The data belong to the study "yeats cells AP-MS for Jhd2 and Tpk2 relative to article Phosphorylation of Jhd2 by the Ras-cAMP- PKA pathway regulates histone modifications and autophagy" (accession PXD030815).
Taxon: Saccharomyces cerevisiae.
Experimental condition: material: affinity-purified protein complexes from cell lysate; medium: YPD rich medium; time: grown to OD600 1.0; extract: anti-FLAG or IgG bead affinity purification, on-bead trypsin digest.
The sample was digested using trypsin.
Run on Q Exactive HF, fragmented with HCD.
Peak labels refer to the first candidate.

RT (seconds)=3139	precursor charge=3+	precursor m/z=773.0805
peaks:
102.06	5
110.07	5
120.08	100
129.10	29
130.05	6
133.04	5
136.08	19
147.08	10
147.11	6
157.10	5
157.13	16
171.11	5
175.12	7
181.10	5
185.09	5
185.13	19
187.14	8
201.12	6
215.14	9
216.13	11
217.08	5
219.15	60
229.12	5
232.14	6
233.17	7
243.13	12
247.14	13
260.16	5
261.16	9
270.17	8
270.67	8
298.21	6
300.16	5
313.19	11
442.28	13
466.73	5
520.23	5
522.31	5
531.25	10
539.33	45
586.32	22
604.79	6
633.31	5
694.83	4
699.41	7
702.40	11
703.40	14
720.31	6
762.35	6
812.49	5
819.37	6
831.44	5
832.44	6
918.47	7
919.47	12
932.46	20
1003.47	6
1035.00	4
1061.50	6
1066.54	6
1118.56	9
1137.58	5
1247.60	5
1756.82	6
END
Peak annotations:
102.06 immonium E
110.07 immonium H
120.08 immonium F
129.10 y1-H2O
147.11 y1
185.09 b2-H2O
466.73 b8(2+)
531.25 b9(2+)
586.32 y5
604.79 b10(2+)
694.83 b12-H2O(2+)
699.41 y6
720.31 b6
812.49 y7
819.37 b7
932.46 b8
1061.50 b9
Candidate: TTQDHHVIEFPTVLLPENVK - 90%
Formula: C105H165N27O32; Calculated monoisotopic mass: 2316.2114 Da; Error: +3.6 ppm; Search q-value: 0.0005; Source protein: Chitin biosynthesis protein CHS5 (CHS5, Q12114); Cleavage: one end was not made by the enzyme